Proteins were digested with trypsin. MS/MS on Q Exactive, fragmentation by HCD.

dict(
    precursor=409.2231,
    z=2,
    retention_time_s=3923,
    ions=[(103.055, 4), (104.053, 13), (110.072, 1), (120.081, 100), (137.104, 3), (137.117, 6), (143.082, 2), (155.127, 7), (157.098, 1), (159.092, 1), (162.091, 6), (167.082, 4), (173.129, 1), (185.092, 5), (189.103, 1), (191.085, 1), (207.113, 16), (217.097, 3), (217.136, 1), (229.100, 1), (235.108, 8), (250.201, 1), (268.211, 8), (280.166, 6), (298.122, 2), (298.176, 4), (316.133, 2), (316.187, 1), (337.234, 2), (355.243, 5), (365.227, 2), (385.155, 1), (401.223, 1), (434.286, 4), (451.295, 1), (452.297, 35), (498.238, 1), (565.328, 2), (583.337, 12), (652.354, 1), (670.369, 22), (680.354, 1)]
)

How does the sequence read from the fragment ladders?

The precursor ion (m/z 409.2231, charge 2+) has a neutral mass of 816.432 Da.

y ladder, starting at 19.018 for water plus a proton, read from the C-terminus:
y1 155.127: +136.109 = K(+8.01)
y2 268.211: +113.084 = L/I
y3 355.243: +87.032 = S
y4 452.297: +97.054 = P
y5 583.337: +131.040 = M
y6 670.369: +87.032 = S
End of the y ladder to MH+: 147.07 = F

FSMPSLK[Label:13C(6)15N(2)] is the matched peptide, and its calculated mass is 816.430 Da. The masses do not tell L from I, so that choice is not read from the ladders.

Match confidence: very strong, 99%
Assignments: 104.053: immonium M | 120.081: immonium F | 137.117: y1-18 | 155.127: y1 | 157.098: int(PS-28) | 167.082: int(PS-18) | 185.092: int(PS) | 207.113: a2 | 217.097: b2-18 | 229.100: int(MP) | 235.108: b2 | 250.201: y2-18 | 268.211: y2 | 280.166: int(PSL-18) | 298.122: int(SMP-18) | 298.176: int(PSL) | 316.133: int(SMP) | 337.234: y3-18 | 355.243: y3 | 434.286: y4-18 | 452.297: y4 | 565.328: y5-18 | 583.337: y5 | 652.354: y6-18 | 670.369: y6